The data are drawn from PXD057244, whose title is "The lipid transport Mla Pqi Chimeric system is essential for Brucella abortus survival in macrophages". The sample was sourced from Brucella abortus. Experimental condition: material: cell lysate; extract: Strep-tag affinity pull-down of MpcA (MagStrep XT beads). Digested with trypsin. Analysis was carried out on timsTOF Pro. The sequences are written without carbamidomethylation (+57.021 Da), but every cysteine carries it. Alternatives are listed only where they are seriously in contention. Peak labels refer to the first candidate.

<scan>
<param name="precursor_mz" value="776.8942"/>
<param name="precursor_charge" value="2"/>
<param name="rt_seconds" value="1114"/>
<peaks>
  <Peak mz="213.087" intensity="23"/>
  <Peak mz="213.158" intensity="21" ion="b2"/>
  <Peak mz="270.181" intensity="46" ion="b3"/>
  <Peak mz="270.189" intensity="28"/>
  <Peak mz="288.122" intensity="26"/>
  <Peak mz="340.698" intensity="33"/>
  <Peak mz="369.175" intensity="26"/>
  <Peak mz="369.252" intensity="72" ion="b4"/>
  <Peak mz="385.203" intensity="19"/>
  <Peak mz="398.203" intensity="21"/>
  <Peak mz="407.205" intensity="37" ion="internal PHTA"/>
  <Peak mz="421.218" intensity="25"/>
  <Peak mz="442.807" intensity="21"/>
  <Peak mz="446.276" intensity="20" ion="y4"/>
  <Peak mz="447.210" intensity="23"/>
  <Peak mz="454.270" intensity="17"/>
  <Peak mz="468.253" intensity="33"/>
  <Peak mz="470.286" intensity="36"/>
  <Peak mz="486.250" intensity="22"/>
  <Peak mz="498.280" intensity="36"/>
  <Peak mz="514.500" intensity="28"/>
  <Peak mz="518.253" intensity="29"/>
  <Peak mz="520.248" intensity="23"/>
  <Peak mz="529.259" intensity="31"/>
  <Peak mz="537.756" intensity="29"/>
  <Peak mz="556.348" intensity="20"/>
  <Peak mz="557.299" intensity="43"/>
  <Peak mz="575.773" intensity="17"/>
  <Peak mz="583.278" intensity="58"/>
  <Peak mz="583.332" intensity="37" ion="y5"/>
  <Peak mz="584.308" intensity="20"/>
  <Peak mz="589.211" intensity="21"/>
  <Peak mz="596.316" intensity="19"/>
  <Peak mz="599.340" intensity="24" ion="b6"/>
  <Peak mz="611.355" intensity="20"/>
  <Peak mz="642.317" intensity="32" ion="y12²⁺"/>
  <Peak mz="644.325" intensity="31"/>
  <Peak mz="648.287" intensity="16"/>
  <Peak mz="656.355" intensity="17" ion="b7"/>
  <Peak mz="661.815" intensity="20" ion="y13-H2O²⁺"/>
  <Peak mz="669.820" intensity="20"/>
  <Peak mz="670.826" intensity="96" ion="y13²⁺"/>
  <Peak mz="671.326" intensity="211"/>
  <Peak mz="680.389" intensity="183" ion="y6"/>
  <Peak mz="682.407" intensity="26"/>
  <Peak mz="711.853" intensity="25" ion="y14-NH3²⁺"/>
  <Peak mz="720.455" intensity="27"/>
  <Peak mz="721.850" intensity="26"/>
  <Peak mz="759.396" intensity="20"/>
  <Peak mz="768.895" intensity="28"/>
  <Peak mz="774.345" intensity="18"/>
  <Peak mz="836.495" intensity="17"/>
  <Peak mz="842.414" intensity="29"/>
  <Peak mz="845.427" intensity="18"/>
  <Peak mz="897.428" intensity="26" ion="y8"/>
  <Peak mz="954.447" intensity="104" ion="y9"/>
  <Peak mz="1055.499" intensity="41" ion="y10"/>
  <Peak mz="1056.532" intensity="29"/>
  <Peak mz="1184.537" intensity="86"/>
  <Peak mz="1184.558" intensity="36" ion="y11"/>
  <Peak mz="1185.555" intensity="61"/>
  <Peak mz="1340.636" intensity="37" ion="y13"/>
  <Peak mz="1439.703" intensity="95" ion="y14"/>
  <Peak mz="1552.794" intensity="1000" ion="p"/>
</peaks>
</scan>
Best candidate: IVGVETGGCPHTAVR
Probability correct: 90%
Elemental formula: C65H109N21O21S | Monoisotopic mass: 1551.7828 Da | Precursor mass error: -5.7 ppm | Intensity explained: 58% | Bonds covered: 10 of 14 | From protein: Urease accessory protein UreG 2 (ureG2, Q57CE5) | Position in protein: 64-78